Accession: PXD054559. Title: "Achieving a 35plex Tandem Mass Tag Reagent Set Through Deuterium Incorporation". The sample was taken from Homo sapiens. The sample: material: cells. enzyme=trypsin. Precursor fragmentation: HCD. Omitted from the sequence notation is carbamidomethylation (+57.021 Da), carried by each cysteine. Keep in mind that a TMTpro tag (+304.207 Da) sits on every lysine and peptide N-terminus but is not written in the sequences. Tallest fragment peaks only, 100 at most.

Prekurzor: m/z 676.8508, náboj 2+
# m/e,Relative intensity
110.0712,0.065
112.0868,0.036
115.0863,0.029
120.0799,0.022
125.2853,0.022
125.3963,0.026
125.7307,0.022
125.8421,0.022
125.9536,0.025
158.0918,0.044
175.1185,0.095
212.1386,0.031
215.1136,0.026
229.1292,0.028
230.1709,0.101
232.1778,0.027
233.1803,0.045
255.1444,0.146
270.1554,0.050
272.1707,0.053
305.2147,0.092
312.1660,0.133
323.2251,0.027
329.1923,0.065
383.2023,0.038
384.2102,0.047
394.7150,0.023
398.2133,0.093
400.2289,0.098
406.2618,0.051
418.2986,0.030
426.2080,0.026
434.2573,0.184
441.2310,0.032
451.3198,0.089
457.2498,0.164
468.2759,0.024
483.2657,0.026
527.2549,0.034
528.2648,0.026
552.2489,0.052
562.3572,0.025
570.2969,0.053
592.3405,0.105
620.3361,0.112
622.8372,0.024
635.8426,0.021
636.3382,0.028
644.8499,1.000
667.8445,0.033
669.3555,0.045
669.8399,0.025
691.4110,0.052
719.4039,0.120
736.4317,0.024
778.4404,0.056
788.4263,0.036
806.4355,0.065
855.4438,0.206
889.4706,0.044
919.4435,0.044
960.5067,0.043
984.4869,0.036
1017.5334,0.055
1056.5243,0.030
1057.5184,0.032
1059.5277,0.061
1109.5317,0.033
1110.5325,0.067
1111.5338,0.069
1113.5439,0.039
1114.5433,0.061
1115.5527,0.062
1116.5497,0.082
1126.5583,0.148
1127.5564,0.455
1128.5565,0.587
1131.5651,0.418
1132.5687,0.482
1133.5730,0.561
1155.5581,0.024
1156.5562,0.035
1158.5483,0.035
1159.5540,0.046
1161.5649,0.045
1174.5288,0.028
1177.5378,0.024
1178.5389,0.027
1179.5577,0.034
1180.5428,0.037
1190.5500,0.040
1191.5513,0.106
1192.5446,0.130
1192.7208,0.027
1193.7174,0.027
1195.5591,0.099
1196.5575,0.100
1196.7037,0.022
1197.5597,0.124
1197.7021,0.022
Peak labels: 175.1185 is y1, 272.1707 is y2, 329.1923 is y3, 400.2289 is y4, 919.4435 is y8, 434.2573 is b1, 620.3361 is b2, 719.4039 is b3, 806.4355 is b4, 158.0918 is y1-NH3, 255.1444 is y2-NH3, 312.1660 is y3-NH3, 383.2023 is y4-NH3, 483.2657 is y5-CH4SO, 570.2969 is y6-CH4SO, 855.4438 is y8-CH4SO, 788.4263 is b4-H2O, 889.4706 is b5-CH4SO, 960.5067 is b6-CH4SO, 1017.5334 is b7-CH4SO, 406.2618 is a1, 592.3405 is a2, 691.4110 is a3, 778.4404 is a4, 644.8499 is p-CH4SO^2, 667.8445 is p-H2O^2, 112.0868 is immonium R-NH3, 305.2147 is cleaved tag
Interpretation: EWVSM[+15.9949]AGPR [0.99]
Modified residues: oxidation on M5 | Calculated monoisotopic mass: 1351.6879 Da | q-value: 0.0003 | Source protein: DNA replication licensing factor MCM2 (MCM2, P49736) | Protein positions: 184-192 | Protein's organism: Homo sapiens | Order not fixed by the main ion series: none